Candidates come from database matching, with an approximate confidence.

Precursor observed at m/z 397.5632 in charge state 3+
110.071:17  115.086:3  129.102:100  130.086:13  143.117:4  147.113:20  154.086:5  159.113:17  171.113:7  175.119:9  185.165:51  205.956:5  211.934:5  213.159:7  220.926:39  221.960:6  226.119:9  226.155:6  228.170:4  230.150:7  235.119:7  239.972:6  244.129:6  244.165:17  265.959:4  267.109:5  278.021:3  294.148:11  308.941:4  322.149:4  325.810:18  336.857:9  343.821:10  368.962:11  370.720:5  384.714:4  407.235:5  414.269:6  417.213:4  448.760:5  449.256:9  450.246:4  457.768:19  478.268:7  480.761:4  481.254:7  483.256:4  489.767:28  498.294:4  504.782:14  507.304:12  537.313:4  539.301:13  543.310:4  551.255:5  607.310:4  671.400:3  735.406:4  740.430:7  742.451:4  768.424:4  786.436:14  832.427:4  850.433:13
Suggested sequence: LVKDKEALM(+15.99)K
Match confidence: 99%
PTMs: oxidation on M9
Chemical formula: C52H95N13O16S
Precursor mass error: -5.3 ppm
Matched intensity: 52%
Bond coverage: 9 of 9
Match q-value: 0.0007
Source protein: Myb-binding protein 1A (Mybbp1a, Q7TPV4)
Position in protein: 147-156
Taxon: Mus musculus
Stretches of unproven order: none
Fragment matches:
110.071:17(none)  115.086:3(none)  129.102:100(y1-H2O)  130.086:13(y1-NH3)  143.117:4(none)  147.113:20(y1)  154.086:5(none)  159.113:17(none)  171.113:7(none)  175.119:9(none)  185.165:51(a2)  205.956:5(none)  211.934:5(none)  213.159:7(b2)  220.926:39(none)  221.960:6(none)  226.119:9(none)  226.155:6(none)  228.170:4(none)  230.150:7(y2-CH4SO)  235.119:7(none)  239.972:6(none)  244.129:6(none)  244.165:17(none)  265.959:4(none)  267.109:5(none)  278.021:3(none)  294.148:11(y2)  308.941:4(none)  322.149:4(none)  325.810:18(none)  336.857:9(none)  343.821:10(none)  368.962:11(none)  370.720:5(none)  384.714:4(none)  407.235:5(y3)  414.269:6(y4-CH4SO)  417.213:4(none)  448.760:5(none)  449.256:9(none)  450.246:4(none)  457.768:19(y8-CH4SO²⁺)  478.268:7(y4)  480.761:4(y8-H2O²⁺)  481.254:7(y8-NH3²⁺)  483.256:4(none)  489.767:28(y8²⁺)  498.294:4(none)  504.782:14(none)  507.304:12(y9-CH4SO²⁺)  537.313:4(none)  539.301:13(y9²⁺)  543.310:4(y5-CH4SO)  551.255:5(none)  607.310:4(y5)  671.400:3(none)  735.406:4(y6)  740.430:7(none)  742.451:4(none)  768.424:4(none)  786.436:14(y7-CH4SO)  832.427:4(y7-H2O)  850.433:13(y7)

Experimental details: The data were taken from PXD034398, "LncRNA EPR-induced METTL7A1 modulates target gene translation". Source species: Mus musculus. The peptides come from proteins digested with trypsin. Acquisition instrument: Q Exactive.